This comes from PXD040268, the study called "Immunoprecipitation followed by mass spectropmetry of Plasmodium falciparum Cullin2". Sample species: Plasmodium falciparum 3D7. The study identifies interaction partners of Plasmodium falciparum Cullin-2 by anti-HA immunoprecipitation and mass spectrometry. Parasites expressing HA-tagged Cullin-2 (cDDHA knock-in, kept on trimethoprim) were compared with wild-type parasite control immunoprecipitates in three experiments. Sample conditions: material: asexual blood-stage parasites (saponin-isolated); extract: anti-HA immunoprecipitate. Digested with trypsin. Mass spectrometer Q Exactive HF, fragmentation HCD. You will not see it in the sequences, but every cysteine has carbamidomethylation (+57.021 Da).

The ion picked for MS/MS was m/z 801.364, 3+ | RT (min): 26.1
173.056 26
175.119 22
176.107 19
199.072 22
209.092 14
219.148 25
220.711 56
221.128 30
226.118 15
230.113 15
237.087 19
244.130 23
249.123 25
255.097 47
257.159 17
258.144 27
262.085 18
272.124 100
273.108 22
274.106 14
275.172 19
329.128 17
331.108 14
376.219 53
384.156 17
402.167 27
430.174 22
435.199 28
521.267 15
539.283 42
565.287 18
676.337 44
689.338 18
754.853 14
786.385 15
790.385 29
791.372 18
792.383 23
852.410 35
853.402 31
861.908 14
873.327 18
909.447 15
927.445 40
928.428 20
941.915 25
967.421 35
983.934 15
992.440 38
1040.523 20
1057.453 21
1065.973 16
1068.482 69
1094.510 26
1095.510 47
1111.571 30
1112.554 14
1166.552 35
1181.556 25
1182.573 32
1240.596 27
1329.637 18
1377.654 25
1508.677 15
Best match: GDVFTCS(fo)VMHEALHNHYTQK (prob. 85%)
Calculated monoisotopic mass: 2401.0580 Da; Explained intensity: 50%; Cleavages seen: 16 of 19; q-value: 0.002; Order not shown by the fragments: G1-D2, S7-V8, Q19-K20
Fragment matches: {"173.056": "b(2)", "221.128": "internal-FT-CO", "230.113": "internal-TQ", "244.130": "a(3)", "249.123": "internal-FT", "257.159": "y(2)-H2O", "258.144": "y(2)-NH3", "262.085": "internal-TC", "272.124": "b(3)", "275.172": "y(2)", "376.219": "y(3)", "521.267": "y(4)-H2O", "539.283": "y(4)", "676.337": "y(5)", "689.338": "y(11)++", "754.853": "y(12)++", "790.385": "y(6)", "853.402": "y(14)-NH3++", "861.908": "y(14)++", "909.447": "y(7)-H2O", "927.445": "y(7)", "941.915": "y(15)++", "983.934": "y(16)-NH3++", "992.440": "y(16)++", "1040.523": "y(8)", "1057.453": "y(17)-NH3++", "1065.973": "y(17)++", "1111.571": "y(9)", "1240.596": "y(10)", "1377.654": "y(11)", "1508.677": "y(12)"}